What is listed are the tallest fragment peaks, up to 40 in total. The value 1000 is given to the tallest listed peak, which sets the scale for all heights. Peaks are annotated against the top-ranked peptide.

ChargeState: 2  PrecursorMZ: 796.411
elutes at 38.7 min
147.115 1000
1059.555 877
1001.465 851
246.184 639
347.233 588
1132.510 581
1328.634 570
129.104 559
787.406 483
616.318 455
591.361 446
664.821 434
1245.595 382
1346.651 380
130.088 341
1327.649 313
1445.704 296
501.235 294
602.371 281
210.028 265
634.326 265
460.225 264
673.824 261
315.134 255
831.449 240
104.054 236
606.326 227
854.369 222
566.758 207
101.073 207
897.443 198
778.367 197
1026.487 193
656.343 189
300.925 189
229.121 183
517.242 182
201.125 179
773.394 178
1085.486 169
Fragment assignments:
147.115 y1
246.184 y2
347.233 y3
591.361 y5
656.343 b5
1001.465 b8
501.235 b8(2+)
1132.510 b9
566.758 b9(2+)
1245.595 b10
1346.651 b11
673.824 b11(2+)
1445.704 b12
129.104 y1-H2O
130.088 y1-NH3
1328.634 b11-H2O
664.821 b11-H2O(2+)
787.406 precursor-H2O(2+)
201.125 internal-TV
101.073 Imm-Q
104.054 Imm-M
Leading candidate: IRQEETEDMLTVK
Confidence in the match: 0.99
Modified residues: none
Elemental formula: C66H114N18O25S
Calculated mass: 1590.7923 Da
Intensity explained: 64%
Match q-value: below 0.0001
Protein match: RepB family plasmid replication initiator protein (KIJ07_04655, A0ABS7V2X4)
Protein positions: 280-292
Neutral mass: 1590.807 Da
Residues whose order the peaks leave open: I1-E5, T6-D8

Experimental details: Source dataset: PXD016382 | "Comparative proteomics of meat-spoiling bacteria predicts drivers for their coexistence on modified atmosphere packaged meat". Cells lysed in 8 M urea by bead beating, reduced (DTT), alkylated (chloroacetamide), trypsin digested, desalted; nanoLC C18 50 min gradient on Q Exactive HF-X, DDA, HCD, positive mode, label-free quantification. Experimental condition: material: bacterial cells; medium: meat simulation medium; time: exponential growth phase. Proteolytic enzyme: trypsin. Spectra from Q Exactive HF-X, fragmentation method HCD.